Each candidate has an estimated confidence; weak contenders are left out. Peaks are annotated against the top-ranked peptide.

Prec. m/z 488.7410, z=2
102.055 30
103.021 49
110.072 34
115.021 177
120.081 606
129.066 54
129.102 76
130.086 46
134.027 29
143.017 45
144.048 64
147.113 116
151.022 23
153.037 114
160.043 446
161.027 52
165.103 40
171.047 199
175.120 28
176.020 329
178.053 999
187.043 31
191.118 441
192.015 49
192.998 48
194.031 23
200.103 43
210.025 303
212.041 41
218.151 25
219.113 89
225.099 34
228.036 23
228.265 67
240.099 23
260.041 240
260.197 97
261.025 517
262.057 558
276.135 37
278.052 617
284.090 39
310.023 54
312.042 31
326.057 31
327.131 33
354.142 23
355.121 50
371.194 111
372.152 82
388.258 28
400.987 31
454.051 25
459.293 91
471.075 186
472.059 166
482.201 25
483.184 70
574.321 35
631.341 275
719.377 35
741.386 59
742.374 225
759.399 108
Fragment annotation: 102.055 = a1, 120.081 = immonium F, 129.102 = y1-H2O, 130.086 = y1-NH3, 147.113 = y1, 218.151 = y2, 240.099 = b2-H2O, 719.377 = y7
Proposed peptides:
  EQGPEAFAK, probability 0.90
PTMs: none
Formula: C43H65N11O15
Calculated mass: 975.4662 Da
Precursor mass error: +1.3 ppm
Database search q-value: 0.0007
Precursor neutral mass: 975.467 Da
Residues whose order the peaks leave open: E1-Q2, G3-F7

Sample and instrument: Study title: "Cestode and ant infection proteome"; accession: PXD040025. organism=Temnothorax nylanderi. Haemolymph in ammonium bicarbonate, reduced (DTT), alkylated (iodoacetamide), LysC/trypsin digested, C18 StageTip; nanoLC 50 cm C18, 90 min gradient, Orbitrap Exploris 480 Top20 DDA with HCD. The peptides come from proteins digested with trypsin. The spectra were recorded with HCD fragmentation.